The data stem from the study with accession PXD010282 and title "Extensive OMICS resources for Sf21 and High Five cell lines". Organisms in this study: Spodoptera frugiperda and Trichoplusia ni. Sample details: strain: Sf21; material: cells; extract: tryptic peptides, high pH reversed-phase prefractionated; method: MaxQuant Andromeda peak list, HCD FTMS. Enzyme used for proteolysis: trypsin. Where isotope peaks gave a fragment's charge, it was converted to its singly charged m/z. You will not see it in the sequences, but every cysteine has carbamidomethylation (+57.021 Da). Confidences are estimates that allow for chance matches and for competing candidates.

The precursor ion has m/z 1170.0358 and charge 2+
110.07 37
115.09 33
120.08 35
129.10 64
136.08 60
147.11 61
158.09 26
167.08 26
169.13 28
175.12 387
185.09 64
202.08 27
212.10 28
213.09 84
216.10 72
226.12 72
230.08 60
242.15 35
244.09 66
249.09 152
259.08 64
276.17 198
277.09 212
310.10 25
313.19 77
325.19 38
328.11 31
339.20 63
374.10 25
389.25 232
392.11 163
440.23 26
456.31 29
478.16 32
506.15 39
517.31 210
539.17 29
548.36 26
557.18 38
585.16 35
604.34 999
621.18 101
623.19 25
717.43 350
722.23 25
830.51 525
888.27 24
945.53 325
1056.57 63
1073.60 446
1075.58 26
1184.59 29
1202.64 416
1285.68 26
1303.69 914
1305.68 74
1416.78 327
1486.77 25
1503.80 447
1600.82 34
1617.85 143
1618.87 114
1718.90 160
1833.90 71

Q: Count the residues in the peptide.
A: Its length is 20 residues.

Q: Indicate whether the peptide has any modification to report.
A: Yes, specifically oxidation on M1.

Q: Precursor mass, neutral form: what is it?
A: Result 2338.057 Da; calc: (m/z − 1.00728) × 2.

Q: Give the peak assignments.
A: y5 604.34 | y11 1303.69 | y7 830.51 | y13 1503.80 | y9 1073.60 | y10 1202.64 | y1 175.12 | y6 717.43 | y12 1416.78 | y8 945.53 | y3 389.25 | b2 277.09 | y4 517.31 | y2 276.17 | b3 392.11 | y15 1718.90 | a2 249.09 | y14 1617.85 | b5 621.18 | b2-CH4SO 213.09 | int(TN) 216.10 | y16 1833.90 | int(QD) 244.09 | b2-H2O 259.08 | y9-NH3 1056.57 | int(DN) 230.08 | b4 506.15 | b5-CH4SO 557.18 | int(QL) 242.15 | y14-NH3 1600.82 | a4 478.16 | b3-CH4SO 328.11 | int(NS) 202.08 | y1-NH3 158.09 | y11-H2O 1285.68 | b6 722.23 | y13-NH3 1486.77 | b3-H2O 374.10

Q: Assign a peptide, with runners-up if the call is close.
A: M(ox)EDNDTNSLTEQDLISQLTR
Conf.: 0.99

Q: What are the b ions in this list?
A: b2, b3, b4, b5 and b6.

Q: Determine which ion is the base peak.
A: At m/z 604.34: y5, corresponding to the last 5 residues (SQLTR), charge 1+.

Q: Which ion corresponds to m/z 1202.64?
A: That peak, m/z 1202.64, is y10: the last 10 residues (EQDLISQLTR), charge 1+.

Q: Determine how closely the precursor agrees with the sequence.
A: The theoretical value, m/z 1170.0370, yields a relative error of -1.0 ppm.